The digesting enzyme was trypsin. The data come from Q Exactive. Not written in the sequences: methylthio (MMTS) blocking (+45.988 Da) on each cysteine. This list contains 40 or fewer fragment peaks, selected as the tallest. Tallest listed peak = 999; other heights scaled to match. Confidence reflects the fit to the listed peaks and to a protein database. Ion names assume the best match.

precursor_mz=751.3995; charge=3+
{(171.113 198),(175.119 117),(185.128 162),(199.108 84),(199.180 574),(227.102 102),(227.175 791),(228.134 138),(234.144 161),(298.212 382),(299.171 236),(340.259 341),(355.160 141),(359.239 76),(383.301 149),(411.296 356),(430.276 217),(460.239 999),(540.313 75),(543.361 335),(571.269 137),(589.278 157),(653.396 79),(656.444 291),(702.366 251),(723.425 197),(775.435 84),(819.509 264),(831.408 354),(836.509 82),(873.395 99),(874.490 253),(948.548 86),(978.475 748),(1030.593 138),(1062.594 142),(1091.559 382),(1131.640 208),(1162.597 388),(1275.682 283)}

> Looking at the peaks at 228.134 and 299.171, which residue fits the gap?
The gap amounts to 71.037; the matching residue is alanine (A) at residue mass 71.037.

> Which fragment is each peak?
y1 175.119 | y3 359.239 | y4 430.276 | y5 543.361 | y6 656.444 | y7 819.509 | y8 948.548 | y9 1062.594 | b2 228.134 | b3 299.171 | b5 540.313 | b6 653.396 | internal-IIA 298.212

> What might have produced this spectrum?
INAIQLDYSTANEYIIAAIR [near certain, 99%]

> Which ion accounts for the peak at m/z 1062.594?
The peak at m/z 1062.594 is assigned to y9, which represents the last 9 residues (NEYIIAAIR), charge 1+.

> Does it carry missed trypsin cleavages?
No.

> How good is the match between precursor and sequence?
Calculated m/z 751.4022 implies an error of -3.6 ppm.